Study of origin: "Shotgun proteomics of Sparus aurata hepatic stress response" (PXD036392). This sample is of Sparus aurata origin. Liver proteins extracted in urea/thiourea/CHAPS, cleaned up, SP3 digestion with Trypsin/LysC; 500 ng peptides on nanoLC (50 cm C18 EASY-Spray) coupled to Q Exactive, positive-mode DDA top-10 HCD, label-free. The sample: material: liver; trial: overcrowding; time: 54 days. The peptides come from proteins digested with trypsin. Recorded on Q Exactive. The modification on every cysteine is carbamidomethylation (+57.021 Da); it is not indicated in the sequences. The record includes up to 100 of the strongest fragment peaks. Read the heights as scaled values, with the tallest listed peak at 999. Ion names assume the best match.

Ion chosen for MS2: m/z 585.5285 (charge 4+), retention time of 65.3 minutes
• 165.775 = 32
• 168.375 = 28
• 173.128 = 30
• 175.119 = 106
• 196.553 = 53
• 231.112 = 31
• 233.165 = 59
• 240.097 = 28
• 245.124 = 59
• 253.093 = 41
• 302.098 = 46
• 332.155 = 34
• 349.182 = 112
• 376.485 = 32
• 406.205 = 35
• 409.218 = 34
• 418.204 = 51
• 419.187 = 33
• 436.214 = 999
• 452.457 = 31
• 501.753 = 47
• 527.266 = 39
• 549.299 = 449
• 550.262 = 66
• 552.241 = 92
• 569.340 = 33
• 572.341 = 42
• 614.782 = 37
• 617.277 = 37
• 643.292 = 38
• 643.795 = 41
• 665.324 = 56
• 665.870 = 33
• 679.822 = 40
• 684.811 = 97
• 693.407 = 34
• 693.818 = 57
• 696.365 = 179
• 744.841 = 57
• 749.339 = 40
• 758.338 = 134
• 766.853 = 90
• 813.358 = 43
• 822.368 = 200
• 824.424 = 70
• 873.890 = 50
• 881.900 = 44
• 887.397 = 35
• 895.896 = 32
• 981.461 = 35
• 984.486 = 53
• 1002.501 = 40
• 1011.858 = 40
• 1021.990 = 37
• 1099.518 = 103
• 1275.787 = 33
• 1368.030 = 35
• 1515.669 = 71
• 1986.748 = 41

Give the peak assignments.
175.119 -> y1, 349.182 -> y3, 436.214 -> y4, 549.299 -> y5, 696.365 -> y6, 824.424 -> y7, 552.241 -> b5, 665.324 -> b6, 984.486 -> b8, 1099.518 -> b9, 550.262 -> b9(2+), 614.782 -> b10(2+), 643.292 -> b11(2+), 693.818 -> b12(2+), 1515.669 -> b13, 758.338 -> b13(2+), 822.368 -> b14(2+), 895.896 -> b15(2+), 245.124 -> y2-17, 332.155 -> y3-17, 418.204 -> y4-18, 419.187 -> y4-17, 684.811 -> b12-18(2+), 749.339 -> b13-18(2+), 813.358 -> b14-18(2+), 253.093 -> int(HD), 302.098 -> int(N(deam)EG), 643.795 -> b11(2+)+i

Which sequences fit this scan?
1. LGEHDIYRN(deam)EGTEQFISSSR (confidence 98%)

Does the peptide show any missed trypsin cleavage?
1, C-terminal to R8.

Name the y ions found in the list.
y1, y3, y4, y5, y6 and y7.